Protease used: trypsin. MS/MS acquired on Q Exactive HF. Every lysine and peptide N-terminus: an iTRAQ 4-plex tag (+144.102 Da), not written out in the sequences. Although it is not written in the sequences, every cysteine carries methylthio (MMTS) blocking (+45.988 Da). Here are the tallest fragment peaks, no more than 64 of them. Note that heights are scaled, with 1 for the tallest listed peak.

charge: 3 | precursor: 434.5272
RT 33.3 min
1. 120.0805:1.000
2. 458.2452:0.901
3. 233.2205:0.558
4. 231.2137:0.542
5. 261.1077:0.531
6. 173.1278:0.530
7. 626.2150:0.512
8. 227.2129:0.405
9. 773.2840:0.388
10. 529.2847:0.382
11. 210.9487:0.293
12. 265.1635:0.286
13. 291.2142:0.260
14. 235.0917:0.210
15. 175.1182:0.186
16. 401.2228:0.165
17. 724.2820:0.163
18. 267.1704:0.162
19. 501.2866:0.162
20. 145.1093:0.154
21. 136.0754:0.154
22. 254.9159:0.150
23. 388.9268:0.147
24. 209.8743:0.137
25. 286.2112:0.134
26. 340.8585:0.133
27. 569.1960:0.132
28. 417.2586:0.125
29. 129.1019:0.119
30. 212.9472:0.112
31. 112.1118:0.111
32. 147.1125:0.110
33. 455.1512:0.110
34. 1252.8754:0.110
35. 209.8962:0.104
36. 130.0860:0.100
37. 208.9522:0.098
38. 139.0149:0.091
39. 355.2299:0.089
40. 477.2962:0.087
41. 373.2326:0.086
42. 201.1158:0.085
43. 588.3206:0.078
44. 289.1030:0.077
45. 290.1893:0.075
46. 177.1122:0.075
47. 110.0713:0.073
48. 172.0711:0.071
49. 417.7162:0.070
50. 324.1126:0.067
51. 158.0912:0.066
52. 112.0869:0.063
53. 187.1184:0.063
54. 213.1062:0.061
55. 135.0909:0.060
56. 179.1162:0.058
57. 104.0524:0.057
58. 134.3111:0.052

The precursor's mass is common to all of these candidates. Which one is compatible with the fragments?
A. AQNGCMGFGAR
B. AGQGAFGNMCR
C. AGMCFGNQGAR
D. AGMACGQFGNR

Which one? B, AGQGAFGNMCR. b and y ion matches: 2 for A, 9 for B, 1 for C and 1 for D.

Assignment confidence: confident, 99%
Peak identities:
104.0524  immonium M
112.0869  immonium R-NH3
120.0805  immonium F
145.1093  cleaved tag
158.0912  y1-NH3
175.1182  y1
324.1126  y2
373.2326  a3
401.2228  b3
455.1512  y3
458.2452  b4
501.2866  a5
529.2847  b5
569.1960  y4
626.2150  y5
773.2840  y6